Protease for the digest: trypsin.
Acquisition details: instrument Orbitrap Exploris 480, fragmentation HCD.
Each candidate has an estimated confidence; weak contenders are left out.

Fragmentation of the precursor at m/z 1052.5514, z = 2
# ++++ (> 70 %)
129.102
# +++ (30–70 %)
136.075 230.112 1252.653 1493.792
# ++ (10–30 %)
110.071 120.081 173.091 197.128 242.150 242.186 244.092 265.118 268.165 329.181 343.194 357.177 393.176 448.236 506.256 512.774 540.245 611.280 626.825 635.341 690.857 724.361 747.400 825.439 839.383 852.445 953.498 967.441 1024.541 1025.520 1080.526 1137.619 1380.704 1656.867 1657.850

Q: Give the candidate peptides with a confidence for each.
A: ATLKPEGQQALDQLYTQLS
How sure: 0.99
Runners-up: n/a

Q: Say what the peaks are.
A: 230.112 [TQ internal], 136.075 [imm(Y)], 1252.653 [b12], 1493.792 [b14], 357.177 [LDQ internal], 1137.619 [b11], 242.186 [LK internal], 747.400 [b14(2+)], 1380.704 [b13], 690.857 [b13(2+)], 268.165 [b3-18], 1024.541 [b10], 329.181 [y3-18], 244.092 [DQ internal], 1656.867 [b15], 343.194 [TQL internal], 512.774 [b10(2+)], 953.498 [b9], 626.825 [b12(2+)], 393.176 [YTQ internal], 242.150 [QL internal], 611.280 [PEGQQA internal], 825.439 [b8], 506.256 [QLYT internal], 265.118 [YT internal], 448.236 [y4], 173.091 [b2], 852.445 [y7]

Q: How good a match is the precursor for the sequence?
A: Computed m/z 1052.5497, giving +1.6 ppm error.

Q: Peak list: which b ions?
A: b2, b8, b9, b10, b11, b12, b13, b14 and b15.

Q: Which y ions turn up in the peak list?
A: y4 and y7.

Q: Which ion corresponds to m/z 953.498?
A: Assignment for m/z 953.498: b9, i.e. the first 9 residues (ATLKPEGQQ), charge 1+.